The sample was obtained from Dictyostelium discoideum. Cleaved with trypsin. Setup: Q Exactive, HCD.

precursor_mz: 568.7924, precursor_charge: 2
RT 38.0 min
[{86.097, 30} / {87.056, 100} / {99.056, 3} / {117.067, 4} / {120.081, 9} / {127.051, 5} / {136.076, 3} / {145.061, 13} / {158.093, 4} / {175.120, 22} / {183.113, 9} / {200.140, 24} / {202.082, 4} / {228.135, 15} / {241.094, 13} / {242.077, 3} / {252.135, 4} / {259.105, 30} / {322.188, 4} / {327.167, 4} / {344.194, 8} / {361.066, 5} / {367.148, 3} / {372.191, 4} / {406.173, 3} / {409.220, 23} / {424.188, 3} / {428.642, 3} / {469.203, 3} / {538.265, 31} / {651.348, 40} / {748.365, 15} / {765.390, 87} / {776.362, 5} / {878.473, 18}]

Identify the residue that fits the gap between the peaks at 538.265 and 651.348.
The difference is 113.083, which corresponds to leucine or isoleucine (L/I), residue mass 113.084.

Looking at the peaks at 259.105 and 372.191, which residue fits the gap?
Observed 113.086, residue mass 113.084, matched to leucine or isoleucine (L/I).

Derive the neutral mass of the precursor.
Multiplying (m/z − 1.00728) by 2 gives a neutral mass of 1135.570 Da.

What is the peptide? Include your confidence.
1) GSNINLESFR (99%)

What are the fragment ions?
  87.056 Imm-N
  765.390 y6
  651.348 y5
  538.265 y4
  259.105 b3
  86.097 Imm-L/I
  200.140 internal-NI-CO
  409.220 y3
  175.120 y1
  878.473 y7
  228.135 internal-NI
  748.365 y6-NH3
  145.061 b2
  241.094 b3-H2O
  120.081 Imm-F
  344.194 a4
  127.051 b2-H2O
  202.082 internal-SN
  372.191 b4
  158.093 y1-NH3
  322.188 y2
  117.067 a2
  469.203 b5-NH3
  242.077 b3-NH3

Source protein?
PH domain-containing protein DDB_G0275795 (DDB_G0275795, Q1ZXL0), residues 473 to 482.